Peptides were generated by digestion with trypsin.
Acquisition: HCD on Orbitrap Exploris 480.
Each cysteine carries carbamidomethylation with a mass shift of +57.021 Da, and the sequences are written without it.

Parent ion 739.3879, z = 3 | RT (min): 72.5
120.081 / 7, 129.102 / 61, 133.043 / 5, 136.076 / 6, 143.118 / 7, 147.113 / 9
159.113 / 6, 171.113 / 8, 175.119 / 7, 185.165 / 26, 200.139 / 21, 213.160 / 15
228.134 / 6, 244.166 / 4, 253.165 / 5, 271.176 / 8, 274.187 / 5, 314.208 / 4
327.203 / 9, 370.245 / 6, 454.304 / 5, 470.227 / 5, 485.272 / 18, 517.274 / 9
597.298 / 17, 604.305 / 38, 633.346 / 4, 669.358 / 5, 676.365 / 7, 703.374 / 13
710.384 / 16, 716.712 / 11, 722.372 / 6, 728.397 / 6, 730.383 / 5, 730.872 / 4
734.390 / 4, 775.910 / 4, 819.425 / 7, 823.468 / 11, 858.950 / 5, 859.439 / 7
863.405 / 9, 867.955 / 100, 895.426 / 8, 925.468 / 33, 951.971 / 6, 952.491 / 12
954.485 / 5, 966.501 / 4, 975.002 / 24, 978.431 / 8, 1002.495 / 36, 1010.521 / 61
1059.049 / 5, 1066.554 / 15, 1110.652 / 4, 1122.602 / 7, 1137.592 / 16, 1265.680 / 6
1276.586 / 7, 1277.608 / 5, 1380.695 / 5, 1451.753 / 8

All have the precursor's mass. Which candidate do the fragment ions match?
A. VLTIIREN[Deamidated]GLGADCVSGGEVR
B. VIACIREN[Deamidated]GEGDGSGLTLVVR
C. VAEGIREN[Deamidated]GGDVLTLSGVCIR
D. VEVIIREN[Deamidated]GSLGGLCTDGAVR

A
Totals of matched b and y ions: 14 for A, 5 for B, 3 for C and 4 for D.

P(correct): 0.95
Identified fragments: 175.12 y_1 +R | 274.19 y_2 +V | 517.27 y_5 +GGE | 604.31 y_6 +S | 703.37 y_7 +V | 863.41 y_8 +C | 978.43 y_9 +D | 1276.59 y_13 | 895.43 y_17++ | 951.97 y_18++ +I | 1002.50 y_19++ +T | 213.16 b_2 +VL | 314.21 b_3 +T | 1110.65 b_10 | 185.17 a_2 | 228.13 internal GLG | 133.04 immonium C(cam)